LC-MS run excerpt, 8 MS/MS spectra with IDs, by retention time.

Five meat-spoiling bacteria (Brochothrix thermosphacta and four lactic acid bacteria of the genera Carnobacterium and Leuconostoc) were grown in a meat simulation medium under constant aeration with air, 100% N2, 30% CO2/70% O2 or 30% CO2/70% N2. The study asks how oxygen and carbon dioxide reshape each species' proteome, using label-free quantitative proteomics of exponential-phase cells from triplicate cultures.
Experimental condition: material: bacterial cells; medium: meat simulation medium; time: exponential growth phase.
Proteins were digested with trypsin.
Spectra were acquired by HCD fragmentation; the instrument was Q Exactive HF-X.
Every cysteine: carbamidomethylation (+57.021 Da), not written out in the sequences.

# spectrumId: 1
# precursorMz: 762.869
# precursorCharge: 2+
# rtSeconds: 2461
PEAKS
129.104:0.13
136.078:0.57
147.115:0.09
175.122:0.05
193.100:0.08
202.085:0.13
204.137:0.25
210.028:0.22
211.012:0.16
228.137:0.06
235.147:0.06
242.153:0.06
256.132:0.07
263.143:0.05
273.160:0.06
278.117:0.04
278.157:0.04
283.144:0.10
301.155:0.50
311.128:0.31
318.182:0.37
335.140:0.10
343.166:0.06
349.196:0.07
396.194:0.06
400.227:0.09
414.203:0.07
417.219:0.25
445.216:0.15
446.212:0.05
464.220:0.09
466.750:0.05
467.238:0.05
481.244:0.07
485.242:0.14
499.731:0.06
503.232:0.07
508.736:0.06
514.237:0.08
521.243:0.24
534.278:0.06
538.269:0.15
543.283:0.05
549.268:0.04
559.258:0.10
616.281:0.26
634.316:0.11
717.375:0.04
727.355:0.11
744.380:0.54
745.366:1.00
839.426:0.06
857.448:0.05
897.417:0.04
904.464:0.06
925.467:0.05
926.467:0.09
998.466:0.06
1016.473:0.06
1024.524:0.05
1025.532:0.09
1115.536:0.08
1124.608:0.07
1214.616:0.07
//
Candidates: {"DGEKIEQDTVVYE": "highly likely, 90%"}
Explained intensity: 16%
Peaks accounted for:
| m/z | ion |
|---|---|
| 136.078 | Imm-Y |
| 311.128 | y2 |
| 499.731 | b9-H2O^2 |
| 508.736 | b9^2 |
| 543.283 | b5 |
| 549.268 | b10-H2O^2 |
| 897.417 | b8-H2O |
| 998.466 | b9-H2O |
| 1016.473 | b9 |
| 1115.536 | b10 |
| 1214.616 | b11 |

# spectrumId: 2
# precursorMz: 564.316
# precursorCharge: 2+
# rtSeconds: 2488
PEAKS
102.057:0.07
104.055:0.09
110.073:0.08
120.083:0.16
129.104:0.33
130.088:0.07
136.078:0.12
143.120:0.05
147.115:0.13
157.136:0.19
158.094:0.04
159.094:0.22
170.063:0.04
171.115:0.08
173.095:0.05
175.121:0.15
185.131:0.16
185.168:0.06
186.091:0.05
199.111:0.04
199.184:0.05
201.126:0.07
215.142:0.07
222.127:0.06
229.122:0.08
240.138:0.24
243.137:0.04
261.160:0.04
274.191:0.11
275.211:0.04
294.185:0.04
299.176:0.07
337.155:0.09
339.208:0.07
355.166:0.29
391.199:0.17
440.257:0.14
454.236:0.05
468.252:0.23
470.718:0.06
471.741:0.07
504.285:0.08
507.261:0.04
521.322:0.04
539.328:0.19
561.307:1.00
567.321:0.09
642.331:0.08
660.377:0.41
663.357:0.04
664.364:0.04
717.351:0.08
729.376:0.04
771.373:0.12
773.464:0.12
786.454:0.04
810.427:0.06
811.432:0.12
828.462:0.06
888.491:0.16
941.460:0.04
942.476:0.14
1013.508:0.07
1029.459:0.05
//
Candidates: {"(pyro)-QKDLVGLSER": "almost certain, 99%"}
Explained intensity: 52%
Species: Brochothrix thermosphacta
Peaks accounted for:
| m/z | ion |
|---|---|
| 102.057 | Imm-E |
| 143.120 | internal GL-CO |
| 158.094 | y1-NH3 |
| 171.115 | internal GL |
| 175.121 | y1 |
| 201.126 | internal LS |
| 222.127 | b2-H2O |
| 229.122 | internal DL |
| 240.138 | b2 |
| 337.155 | b3-H2O |
| 355.166 | b3 |
| 391.199 | y3 |
| 440.257 | a4 |
| 468.252 | b4 |
| 504.285 | y4 |
| 539.328 | a5 |
| 561.307 | y5 |
| 567.321 | b5 |
| 660.377 | y6 |
| 773.464 | y7 |
| 888.491 | y8 |

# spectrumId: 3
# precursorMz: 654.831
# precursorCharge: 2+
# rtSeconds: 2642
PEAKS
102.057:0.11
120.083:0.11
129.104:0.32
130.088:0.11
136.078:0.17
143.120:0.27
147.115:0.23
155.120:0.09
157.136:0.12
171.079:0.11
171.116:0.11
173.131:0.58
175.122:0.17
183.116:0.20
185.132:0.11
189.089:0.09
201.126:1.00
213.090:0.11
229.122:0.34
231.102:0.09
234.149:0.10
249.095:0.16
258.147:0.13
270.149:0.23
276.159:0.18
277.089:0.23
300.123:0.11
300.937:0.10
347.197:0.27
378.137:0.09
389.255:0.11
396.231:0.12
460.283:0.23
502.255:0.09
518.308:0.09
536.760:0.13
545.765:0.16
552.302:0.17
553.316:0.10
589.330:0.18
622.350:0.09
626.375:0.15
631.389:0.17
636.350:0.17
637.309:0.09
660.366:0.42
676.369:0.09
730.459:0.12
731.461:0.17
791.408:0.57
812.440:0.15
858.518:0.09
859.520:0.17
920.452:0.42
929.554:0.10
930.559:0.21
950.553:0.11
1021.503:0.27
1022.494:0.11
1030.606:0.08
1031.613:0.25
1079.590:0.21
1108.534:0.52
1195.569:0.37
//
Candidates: {"LSSTEMAELAEK": "almost certain, 99%"}
Explained intensity: 57%
Peaks accounted for:
| m/z | ion |
|---|---|
| 102.057 | Imm-E |
| 129.104 | y1-H2O |
| 130.088 | y1-NH3 |
| 147.115 | y1 |
| 157.136 | internal LA-CO |
| 171.079 | internal ST-H2O |
| 173.131 | a2 |
| 183.116 | b2-H2O |
| 185.132 | internal LA |
| 189.089 | internal ST |
| 201.126 | b2 |
| 213.090 | internal TE-H2O |
| 231.102 | internal TE |
| 258.147 | y2-H2O |
| 270.149 | b3-H2O |
| 276.159 | y2 |
| 347.197 | y3 |
| 460.283 | y4 |
| 545.765 | y10-H2O^2 |
| 589.330 | y5 |
| 660.366 | y6 |
| 791.408 | y7 |
| 920.452 | y8 |
| 1021.503 | y9 |
| 1108.534 | y10 |
| 1195.569 | y11 |
Likely co-fragmented peptide: M(ox)ETAQVLETIR [z=2] - y1 175.122, b2 277.089, b3 378.137, y3 389.255, y5 631.389, y6 730.459, y7 858.518, y8 929.554, y9 1030.606

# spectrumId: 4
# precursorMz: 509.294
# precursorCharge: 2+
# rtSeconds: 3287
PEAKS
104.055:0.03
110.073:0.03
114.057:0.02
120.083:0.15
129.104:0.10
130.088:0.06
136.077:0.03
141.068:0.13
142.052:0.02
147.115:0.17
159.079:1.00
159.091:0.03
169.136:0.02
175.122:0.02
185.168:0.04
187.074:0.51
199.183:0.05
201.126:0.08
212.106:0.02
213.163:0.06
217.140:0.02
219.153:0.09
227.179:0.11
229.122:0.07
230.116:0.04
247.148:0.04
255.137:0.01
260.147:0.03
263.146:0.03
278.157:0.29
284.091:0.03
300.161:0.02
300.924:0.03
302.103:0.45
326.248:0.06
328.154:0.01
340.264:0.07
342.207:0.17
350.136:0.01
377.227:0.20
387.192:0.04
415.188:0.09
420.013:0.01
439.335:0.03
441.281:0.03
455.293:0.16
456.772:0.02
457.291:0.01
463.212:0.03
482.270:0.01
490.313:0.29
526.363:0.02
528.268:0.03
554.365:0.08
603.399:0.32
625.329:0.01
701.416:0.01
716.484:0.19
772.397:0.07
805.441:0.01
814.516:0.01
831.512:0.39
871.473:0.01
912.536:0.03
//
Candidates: {"DADLILVMK": "almost certain, 99%"}
Explained intensity: 82%
Species: Brochothrix thermosphacta
Peaks accounted for:
| m/z | ion |
|---|---|
| 104.055 | Imm-M |
| 129.104 | y1-H2O |
| 130.088 | y1-NH3 |
| 147.115 | y1 |
| 159.079 | a2 |
| 185.168 | internal LV-CO |
| 187.074 | b2 |
| 199.183 | internal LI-CO |
| 201.126 | internal DL-CO |
| 213.163 | internal LV |
| 227.179 | internal LI |
| 229.122 | internal DL |
| 260.147 | y2-H2O |
| 278.157 | y2 |
| 284.091 | b3-H2O |
| 300.161 | internal ADL |
| 302.103 | b3 |
| 326.248 | internal ILV |
| 340.264 | internal LIL |
| 342.207 | internal DLI |
| 377.227 | y3 |
| 387.192 | a4 |
| 415.188 | b4 |
| 439.335 | internal LILV |
| 455.293 | internal DLIL |
| 457.291 | internal ILVM |
| 490.313 | y4 |
| 528.268 | b5 |
| 603.399 | y5 |
| 716.484 | y6 |
| 831.512 | y7 |
| 871.473 | b8 |

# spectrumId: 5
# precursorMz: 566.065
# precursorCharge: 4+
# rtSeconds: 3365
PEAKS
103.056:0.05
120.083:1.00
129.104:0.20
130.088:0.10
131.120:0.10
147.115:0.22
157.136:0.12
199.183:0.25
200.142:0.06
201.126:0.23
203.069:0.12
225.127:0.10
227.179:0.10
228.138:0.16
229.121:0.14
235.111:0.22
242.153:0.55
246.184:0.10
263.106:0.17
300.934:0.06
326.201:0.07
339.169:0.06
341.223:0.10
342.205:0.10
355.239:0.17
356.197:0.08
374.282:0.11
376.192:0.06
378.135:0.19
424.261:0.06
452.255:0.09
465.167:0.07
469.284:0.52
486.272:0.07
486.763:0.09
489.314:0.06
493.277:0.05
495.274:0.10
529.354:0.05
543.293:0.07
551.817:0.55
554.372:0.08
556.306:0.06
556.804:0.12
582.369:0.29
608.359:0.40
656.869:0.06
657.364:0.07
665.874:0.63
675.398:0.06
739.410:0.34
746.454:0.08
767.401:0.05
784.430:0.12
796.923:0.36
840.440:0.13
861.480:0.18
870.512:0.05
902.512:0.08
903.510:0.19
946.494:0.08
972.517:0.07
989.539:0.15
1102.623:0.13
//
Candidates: {"IQLNLSDFDILQDEKDKVK": "almost certain, 99%"}
Explained intensity: 88%
Peaks accounted for:
| m/z | ion |
|---|---|
| 120.083 | Imm-F |
| 129.104 | y1-H2O |
| 130.088 | y1-NH3 |
| 147.115 | y1 |
| 199.183 | internal IL-CO |
| 200.142 | internal LN-CO |
| 201.126 | internal LS |
| 203.069 | internal SD |
| 225.127 | b2-NH3 |
| 227.179 | internal IL |
| 228.138 | internal LN |
| 229.121 | internal DI |
| 235.111 | internal DF-CO |
| 242.153 | b2 |
| 246.184 | y2 |
| 263.106 | internal DF |
| 341.223 | internal LNL |
| 342.205 | internal DIL |
| 355.239 | b3 |
| 356.197 | internal QLN |
| 374.282 | y3 |
| 376.192 | internal FDI |
| 378.135 | internal DFD |
| 452.255 | b4-NH3 |
| 465.167 | internal SDFD |
| 469.284 | b4 |
| 486.272 | y8-H2O^2 |
| 486.763 | y8-NH3^2 |
| 489.314 | y4 |
| 493.277 | y12^3 |
| 495.274 | y8^2 |
| 551.817 | y9^2 |
| 554.372 | a5 |
| 582.369 | b5 |
| 608.359 | y10^2 |
| 656.869 | y11-H2O^2 |
| 657.364 | y11-NH3^2 |
| 665.874 | y11^2 |
| 739.410 | y12^2 |
| 746.454 | y6 |
| 767.401 | b7-NH3 |
| 784.430 | b7 |
| 796.923 | y13^2 |
| 840.440 | y14^2 |
| 861.480 | y7 |
| 972.517 | y8-NH3 |
| 989.539 | y8 |
| 1102.623 | y9 |

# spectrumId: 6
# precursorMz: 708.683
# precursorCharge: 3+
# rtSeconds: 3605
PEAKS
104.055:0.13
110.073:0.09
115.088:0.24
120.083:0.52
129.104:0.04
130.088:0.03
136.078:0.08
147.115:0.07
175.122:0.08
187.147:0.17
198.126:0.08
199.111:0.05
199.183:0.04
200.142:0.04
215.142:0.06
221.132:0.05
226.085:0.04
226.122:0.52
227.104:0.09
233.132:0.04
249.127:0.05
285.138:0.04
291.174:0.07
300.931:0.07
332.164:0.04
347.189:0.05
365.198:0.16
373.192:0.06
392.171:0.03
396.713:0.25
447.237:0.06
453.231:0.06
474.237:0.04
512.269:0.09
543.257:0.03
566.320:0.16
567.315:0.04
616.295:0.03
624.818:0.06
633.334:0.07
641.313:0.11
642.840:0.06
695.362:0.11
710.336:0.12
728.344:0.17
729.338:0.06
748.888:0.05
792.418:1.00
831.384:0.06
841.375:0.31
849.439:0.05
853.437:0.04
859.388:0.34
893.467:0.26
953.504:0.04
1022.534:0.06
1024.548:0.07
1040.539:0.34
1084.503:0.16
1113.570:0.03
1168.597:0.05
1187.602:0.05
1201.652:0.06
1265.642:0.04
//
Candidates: {"NLHFESMPQFTPELFMR": "almost certain, 99%"}
Explained intensity: 78%
Species: Brochothrix thermosphacta
Peaks accounted for:
| m/z | ion |
|---|---|
| 104.055 | Imm-M |
| 110.073 | Imm-H |
| 120.083 | Imm-F |
| 175.122 | y1 |
| 198.126 | internal PQ-CO |
| 199.111 | internal TP |
| 200.142 | a2 |
| 221.132 | internal FT-CO |
| 226.122 | internal PQ |
| 227.104 | internal PE |
| 249.127 | internal FT |
| 285.138 | internal HF |
| 347.189 | b3-H2O |
| 365.198 | b3 |
| 373.192 | internal PQF |
| 396.713 | y6^2 |
| 447.237 | y7^2 |
| 453.231 | y3 |
| 474.237 | internal PQFT |
| 512.269 | b4 |
| 566.320 | y4 |
| 616.295 | b10^2 |
| 624.818 | y10-NH3^2 |
| 633.334 | y10^2 |
| 641.313 | b5 |
| 695.362 | y5 |
| 710.336 | b6-H2O |
| 728.344 | b6 |
| 792.418 | y6 |
| 841.375 | b7-H2O |
| 859.388 | b7 |
| 893.467 | y7 |
| 1022.534 | y8-H2O |
| 1040.539 | y8 |
| 1084.503 | b9 |
| 1168.597 | y9 |
| 1265.642 | y10 |

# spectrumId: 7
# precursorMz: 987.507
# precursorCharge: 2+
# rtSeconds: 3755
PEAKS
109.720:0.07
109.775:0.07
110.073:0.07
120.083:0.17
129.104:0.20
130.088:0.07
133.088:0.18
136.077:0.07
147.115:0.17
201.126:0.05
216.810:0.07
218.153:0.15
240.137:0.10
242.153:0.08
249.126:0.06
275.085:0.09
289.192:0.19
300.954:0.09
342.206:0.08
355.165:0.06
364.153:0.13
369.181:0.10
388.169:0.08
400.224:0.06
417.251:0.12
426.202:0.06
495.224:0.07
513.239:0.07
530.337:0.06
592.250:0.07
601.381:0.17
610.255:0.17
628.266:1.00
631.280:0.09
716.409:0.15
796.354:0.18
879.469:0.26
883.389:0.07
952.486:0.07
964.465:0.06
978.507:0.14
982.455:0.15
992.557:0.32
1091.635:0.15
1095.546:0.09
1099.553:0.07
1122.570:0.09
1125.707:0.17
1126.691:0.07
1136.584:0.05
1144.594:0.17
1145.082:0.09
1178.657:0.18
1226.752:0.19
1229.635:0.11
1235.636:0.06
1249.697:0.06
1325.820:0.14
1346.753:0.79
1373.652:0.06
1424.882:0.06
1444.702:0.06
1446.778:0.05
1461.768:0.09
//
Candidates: {"(pyro)-QKEGSDPASVIYDALQAAK": "almost certain, 99%"}
Explained intensity: 66%
Species: Brochothrix thermosphacta
Peaks accounted for:
| m/z | ion |
|---|---|
| 129.104 | y1-H2O |
| 130.088 | y1-NH3 |
| 136.077 | Imm-Y |
| 147.115 | y1 |
| 201.126 | y2-NH3 |
| 218.153 | y2 |
| 240.137 | b2 |
| 242.153 | internal LQ |
| 289.192 | y3 |
| 369.181 | b3 |
| 400.224 | y4-NH3 |
| 417.251 | y4 |
| 426.202 | b4 |
| 495.224 | b5-H2O |
| 513.239 | b5 |
| 530.337 | y5 |
| 601.381 | y6 |
| 610.255 | b6-H2O |
| 628.266 | b6 |
| 716.409 | y7 |
| 796.354 | b8 |
| 879.469 | y8 |
| 883.389 | b9 |
| 978.507 | parent-H2O^2 |
| 982.455 | b10 |
| 992.557 | y9 |
| 1091.635 | y10 |
| 1095.546 | b11 |
| 1178.657 | y11 |
| 1249.697 | y12 |
| 1346.753 | y13 |
| 1373.652 | b13 |
| 1461.768 | y14 |

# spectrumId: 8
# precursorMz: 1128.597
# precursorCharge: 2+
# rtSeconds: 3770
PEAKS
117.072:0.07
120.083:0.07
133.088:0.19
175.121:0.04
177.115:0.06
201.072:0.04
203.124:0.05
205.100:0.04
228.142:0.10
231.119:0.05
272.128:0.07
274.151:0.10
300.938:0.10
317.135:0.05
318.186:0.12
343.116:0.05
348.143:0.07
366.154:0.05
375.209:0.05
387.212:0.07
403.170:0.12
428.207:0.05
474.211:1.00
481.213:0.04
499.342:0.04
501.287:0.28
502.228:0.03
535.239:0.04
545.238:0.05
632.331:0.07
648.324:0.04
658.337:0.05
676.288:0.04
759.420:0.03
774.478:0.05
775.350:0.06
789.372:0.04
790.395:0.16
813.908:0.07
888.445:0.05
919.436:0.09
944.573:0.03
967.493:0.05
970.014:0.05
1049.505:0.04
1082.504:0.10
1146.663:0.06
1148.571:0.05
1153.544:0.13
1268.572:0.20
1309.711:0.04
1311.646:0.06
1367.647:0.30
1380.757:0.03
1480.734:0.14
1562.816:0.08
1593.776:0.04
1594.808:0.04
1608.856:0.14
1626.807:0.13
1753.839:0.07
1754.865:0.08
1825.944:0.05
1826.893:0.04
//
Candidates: {"GFIIGCPMAYAMGIGFAPVRK": "highly likely, 90%"}
Explained intensity: 13%
Species: Brochothrix thermosphacta
Peaks accounted for:
| m/z | ion |
|---|---|
| 120.083 | Imm-F |
| 205.100 | b2 |
| 318.186 | b3 |
| 499.342 | y4 |
| 648.324 | b6 |
| 774.478 | y7 |
| 944.573 | y9 |
| 970.014 | y18^2 |
| 1146.663 | y11 |
| 1309.711 | y12 |
| 1380.757 | y13 |
| 1608.856 | y15 |
| 1825.944 | y17 |